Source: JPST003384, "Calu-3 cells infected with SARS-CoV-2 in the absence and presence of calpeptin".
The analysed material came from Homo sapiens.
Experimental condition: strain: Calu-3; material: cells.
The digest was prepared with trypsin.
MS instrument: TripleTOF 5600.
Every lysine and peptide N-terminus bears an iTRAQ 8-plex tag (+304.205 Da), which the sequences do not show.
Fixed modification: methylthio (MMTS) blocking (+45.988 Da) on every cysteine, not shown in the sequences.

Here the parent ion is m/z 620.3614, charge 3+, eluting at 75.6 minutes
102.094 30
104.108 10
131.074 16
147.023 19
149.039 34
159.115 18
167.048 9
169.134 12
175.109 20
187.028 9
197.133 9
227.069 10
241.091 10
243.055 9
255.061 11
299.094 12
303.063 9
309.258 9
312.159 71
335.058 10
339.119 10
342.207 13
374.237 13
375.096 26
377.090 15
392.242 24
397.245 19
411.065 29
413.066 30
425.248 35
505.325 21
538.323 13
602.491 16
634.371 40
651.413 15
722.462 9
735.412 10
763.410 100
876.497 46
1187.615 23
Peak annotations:
175.109	y2 +VG
392.242	b1 +S
505.325	b2 +L
634.371	b3 +E
763.410	b4 +E
876.497	b5 +L
735.412	a4
538.323	PVDII internal
Candidate: SLEELPVDIILASVG [strong]
Modifications: only the fixed ones
Molecular formula: C77[13C]7H143N18[15N]O27
Error: +1.0 ppm
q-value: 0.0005
Organism: Homo sapiens
Measured neutral mass: 1858.062 Da